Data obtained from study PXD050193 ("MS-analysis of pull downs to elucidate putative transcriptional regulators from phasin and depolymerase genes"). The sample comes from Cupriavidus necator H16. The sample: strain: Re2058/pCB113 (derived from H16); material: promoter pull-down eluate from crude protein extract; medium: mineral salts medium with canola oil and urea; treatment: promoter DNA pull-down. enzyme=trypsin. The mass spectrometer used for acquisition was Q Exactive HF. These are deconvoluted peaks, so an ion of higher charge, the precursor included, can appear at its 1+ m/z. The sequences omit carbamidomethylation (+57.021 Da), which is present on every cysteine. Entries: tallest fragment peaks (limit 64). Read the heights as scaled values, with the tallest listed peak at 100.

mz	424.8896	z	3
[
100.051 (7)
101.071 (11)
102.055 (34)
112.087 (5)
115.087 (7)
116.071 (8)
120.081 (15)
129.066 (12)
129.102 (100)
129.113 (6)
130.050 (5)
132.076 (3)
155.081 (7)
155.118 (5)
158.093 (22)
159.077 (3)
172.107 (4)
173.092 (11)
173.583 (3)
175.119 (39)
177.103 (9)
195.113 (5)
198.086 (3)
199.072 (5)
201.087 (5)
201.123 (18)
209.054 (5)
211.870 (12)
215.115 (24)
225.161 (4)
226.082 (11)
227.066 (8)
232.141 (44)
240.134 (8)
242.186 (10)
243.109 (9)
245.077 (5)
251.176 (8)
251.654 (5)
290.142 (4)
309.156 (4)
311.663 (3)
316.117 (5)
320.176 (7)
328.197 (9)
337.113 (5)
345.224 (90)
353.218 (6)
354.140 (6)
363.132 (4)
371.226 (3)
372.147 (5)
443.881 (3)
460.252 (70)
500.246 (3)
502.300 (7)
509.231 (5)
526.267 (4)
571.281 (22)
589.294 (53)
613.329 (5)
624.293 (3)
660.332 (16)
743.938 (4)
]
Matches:
1. LKENQAEDLGR (confident)
Elemental formula: C52H89N17O20 | Precursor mass error: -0.0 ppm | Taxon: Cupriavidus necator | Observed mass: 1271.647 Da | Stretches of unproven order: L1-K2, N4-Q5
Annotation:
- 175.119: y1 +R
- 232.141: y2 +G
- 345.224: y3 +L
- 460.252: y4 +D
- 589.294: y5 +E
- 660.332: y6 +A
- 242.186: b2 +LK
- 371.226: b3 +E
- 613.329: b5 +NQ
- 158.093: y1-NH3
- 215.115: y2-NH3
- 328.197: y3-NH3
- 571.281: y5-H2O
- 225.161: b2-NH3
- 353.218: b3-H2O
- 173.092: internal AE-CO
- 201.087: internal AE
- 227.066: internal ED-H2O
- 243.109: internal NQ
- 245.077: internal ED
- 316.117: internal AED
- 500.246: internal KENQ
- 101.071: Imm-Q
- 102.055: Imm-E
- 112.087: Imm-R-NH3
- 129.113: Imm-R